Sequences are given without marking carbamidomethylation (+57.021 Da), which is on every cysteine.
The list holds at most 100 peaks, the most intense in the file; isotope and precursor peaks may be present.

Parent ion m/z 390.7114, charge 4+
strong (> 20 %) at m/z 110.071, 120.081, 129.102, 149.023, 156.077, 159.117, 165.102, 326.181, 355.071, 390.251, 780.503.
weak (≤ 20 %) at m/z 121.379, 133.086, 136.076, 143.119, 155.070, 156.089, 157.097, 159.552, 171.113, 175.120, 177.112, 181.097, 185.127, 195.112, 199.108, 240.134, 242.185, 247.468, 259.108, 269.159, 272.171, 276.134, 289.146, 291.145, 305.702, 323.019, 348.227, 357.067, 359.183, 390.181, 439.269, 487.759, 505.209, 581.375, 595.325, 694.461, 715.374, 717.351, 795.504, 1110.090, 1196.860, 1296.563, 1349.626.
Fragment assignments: 156.077 is y1 +H | 269.159 is y2 +L | 326.181 is y3 +G | 439.269 is y4 +L | 715.374 is y6 +EF | 505.209 is b4 | 717.351 is b6 +VL | 359.183 is b6^2 | 487.759 is b8^2 +KE | 143.119 is int(LG-28) | 171.113 is int(LG) | 242.185 is int(LK) | 110.071 is H immonium | 120.081 is F immonium
Peptide call: KTCDVLKEFLGLH
Certainty: 99%
Modifications: only the fixed ones; Mass error: -0.8 ppm; Intensity explained: 44%; Bond coverage: 8 of 12; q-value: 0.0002; Source protein: WAP, Kazal, immunoglobulin, Kunitz and NTR domain-containing protein 2 (WFIKKN2, Q8TEU8); Protein positions: 564-576; Taxon: Homo sapiens; Measured neutral mass: 1558.816 Da; Residues the ladder does not order: K1-D4, V5-L6

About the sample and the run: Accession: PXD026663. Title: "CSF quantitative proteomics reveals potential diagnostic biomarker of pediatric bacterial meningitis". Sample: Homo sapiens. The sample: material: cerebrospinal fluid. Proteins were cut into peptides with trypsin. MS used: Q Exactive. Multiply charged fragments may be listed at their singly charged m/z, since the data were charge-deconvoluted.